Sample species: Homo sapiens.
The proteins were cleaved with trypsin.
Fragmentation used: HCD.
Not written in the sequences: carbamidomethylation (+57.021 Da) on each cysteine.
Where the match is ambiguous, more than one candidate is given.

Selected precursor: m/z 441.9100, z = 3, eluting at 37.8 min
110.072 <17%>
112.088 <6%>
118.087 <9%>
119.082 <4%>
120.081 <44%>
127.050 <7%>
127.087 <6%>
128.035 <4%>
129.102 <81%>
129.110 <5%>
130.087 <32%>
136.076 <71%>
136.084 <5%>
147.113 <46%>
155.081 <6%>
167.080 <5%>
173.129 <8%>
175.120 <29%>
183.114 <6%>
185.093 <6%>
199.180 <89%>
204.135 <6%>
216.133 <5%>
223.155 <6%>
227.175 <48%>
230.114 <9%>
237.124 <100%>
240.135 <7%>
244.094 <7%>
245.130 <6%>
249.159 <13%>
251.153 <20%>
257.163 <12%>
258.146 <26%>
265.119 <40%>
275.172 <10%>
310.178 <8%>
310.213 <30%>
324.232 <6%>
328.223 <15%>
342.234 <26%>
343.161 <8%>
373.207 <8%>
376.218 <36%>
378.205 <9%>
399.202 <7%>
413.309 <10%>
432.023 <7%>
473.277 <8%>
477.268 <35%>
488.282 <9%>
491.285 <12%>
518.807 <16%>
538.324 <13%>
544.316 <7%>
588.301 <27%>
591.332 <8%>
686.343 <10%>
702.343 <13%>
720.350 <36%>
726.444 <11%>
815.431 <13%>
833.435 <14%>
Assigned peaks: y1-H2O 129.10, y1-NH3 130.09, immonium Y 136.08, y1 147.11, a2 199.18, b2 227.18, internal-QT 230.11, internal-TY-CO 237.12, internal-DQ 244.09, y2-H2O 257.16, y2-NH3 258.15, internal-TY 265.12, y2 275.17, b3-H2O 310.21, b3 328.22, y3 376.22, internal-ITY 378.21, b4-H2O 473.28, y4 477.27, b4 491.29, y5-NH3 588.30, y6-H2O 702.34, y6 720.35, y7-H2O 815.43, y7 833.44
Peptide: LITYLDQTTQK (confidence 99%)
PTMs: none
Chemical formula: C59H98N14O20
Error: -0.0 ppm
Intensity explained: 68%
Bonds covered: 8 of 10
Protein: Cullin-4B (CUL4B, Q13620)
Protein's organism: Homo sapiens
Measured neutral mass: 1322.708 Da